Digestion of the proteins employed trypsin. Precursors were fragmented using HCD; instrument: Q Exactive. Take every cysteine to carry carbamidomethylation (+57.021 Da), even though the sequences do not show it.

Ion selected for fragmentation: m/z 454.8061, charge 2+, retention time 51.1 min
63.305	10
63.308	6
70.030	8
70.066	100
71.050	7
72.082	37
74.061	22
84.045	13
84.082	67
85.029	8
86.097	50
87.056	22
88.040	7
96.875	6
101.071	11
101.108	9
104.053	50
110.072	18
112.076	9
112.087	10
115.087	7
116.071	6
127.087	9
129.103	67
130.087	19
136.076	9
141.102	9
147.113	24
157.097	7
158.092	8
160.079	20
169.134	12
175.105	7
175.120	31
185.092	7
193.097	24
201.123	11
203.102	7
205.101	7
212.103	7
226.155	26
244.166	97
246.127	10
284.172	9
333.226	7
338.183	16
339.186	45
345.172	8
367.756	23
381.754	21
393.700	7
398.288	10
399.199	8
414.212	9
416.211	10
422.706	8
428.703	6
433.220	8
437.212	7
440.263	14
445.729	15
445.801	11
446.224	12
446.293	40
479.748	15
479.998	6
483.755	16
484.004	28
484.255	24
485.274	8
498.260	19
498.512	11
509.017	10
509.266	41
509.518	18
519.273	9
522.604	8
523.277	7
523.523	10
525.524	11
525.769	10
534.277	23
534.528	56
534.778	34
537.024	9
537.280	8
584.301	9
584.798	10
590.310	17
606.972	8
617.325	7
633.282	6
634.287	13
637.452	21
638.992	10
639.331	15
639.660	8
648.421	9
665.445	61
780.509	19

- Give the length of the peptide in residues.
  8 residues in total.

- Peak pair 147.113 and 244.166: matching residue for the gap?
  A gap of 97.053 fits proline (P), residue mass 97.053.

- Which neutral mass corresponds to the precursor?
  The m/z less the proton mass (1.00728), all multiplied by 2, is 907.598 Da.

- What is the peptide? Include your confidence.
  KLRPGLPK (prob. 0.95)

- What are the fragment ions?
  y1 147.113; y2 244.166; y7 780.509; b3 398.288; b6 665.445; b6++ 333.226; b7++ 381.754; y1-H2O 129.103; y1-NH3 130.087; y2-H2O 226.155; b6-NH3 648.421; a1 101.108; a6 637.452; precursor-H2O++ 445.801; precursor-NH3++ 446.293; P immonium 70.066; K-NH3 immonium 84.082; L/I immonium 86.097; R-NH3 immonium 112.087

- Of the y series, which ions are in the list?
  y1, y2 and y7.